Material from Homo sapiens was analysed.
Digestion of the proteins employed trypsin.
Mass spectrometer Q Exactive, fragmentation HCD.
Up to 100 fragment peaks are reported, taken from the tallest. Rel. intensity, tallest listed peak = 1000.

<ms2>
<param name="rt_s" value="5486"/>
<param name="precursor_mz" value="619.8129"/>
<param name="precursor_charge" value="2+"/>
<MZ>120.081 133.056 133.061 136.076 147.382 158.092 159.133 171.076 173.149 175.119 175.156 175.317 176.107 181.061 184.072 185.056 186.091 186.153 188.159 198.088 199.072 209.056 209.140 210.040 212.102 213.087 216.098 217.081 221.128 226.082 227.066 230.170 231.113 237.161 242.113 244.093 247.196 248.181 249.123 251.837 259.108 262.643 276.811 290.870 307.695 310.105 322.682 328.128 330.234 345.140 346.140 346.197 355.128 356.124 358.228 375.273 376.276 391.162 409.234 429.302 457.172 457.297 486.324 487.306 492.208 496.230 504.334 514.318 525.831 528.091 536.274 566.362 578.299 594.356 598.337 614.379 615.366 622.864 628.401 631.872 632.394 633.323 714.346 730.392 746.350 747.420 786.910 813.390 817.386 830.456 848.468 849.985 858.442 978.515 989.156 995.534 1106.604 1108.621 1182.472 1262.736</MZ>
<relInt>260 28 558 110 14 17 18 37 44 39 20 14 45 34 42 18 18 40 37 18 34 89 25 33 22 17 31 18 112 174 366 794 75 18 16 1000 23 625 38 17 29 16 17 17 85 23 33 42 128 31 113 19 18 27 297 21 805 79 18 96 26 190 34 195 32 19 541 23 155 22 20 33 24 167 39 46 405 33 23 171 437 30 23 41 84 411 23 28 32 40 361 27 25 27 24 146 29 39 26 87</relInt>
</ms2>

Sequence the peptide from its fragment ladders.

The precursor at m/z 619.8129 with charge 2+ has a neutral mass of 1237.611 Da.

y ions in order from the C-terminus, measured from water plus a proton (19.018):
y1 376.276: +357.258 = K(+229.16)
y2 504.334: +128.058 = Q
y3 632.394: +128.060 = Q
y4 747.420: +115.026 = D
y5 848.468: +101.048 = T
y6 995.534: +147.066 = F
End of the y ladder to MH+: 243.08 = perhaps D + Q, or E + N, or G + W (order unknown)

b series, read from the N-terminus, beginning at a proton (1.007):
b2 244.093: +243.086 = perhaps D + Q, or E + N, or G + W (order unknown)
b3 391.162: +147.069 = F
b4 492.208: +101.046 = T

Together the steps give [243.086 Da]FTDQQK(+229.16), with each open stretch written as its mass.

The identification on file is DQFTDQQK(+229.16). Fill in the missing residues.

Gap 243.086 -> DQ (243.086)
The whole peptide comes to 1237.614 Da, against 1237.611 measured.

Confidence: very strong, 99%
Annotated peaks: 376.276 = y1+, 504.334 = y2+, 632.394 = y3+, 747.420 = y4+, 848.468 = y5+, 995.534 = y6+, 244.093 = b2+, 391.162 = b3+, 492.208 = b4+, 486.324 = y2-H2O+, 487.306 = y2-NH3+, 614.379 = y3-H2O+, 615.366 = y3-NH3+, 730.392 = y4-NH3+, 830.456 = y5-H2O+, 978.515 = y6-NH3+, 226.082 = b2-H2O+, 227.066 = b2-NH3+, 216.098 = a2+, 199.072 = int(TD-H2O), 217.081 = int(TD), 221.128 = int(FT-CO), 231.113 = int(FT-H2O), 249.123 = int(FT), 345.140 = int(TDQ), 120.081 = imm. F, 230.170 = cleaved tag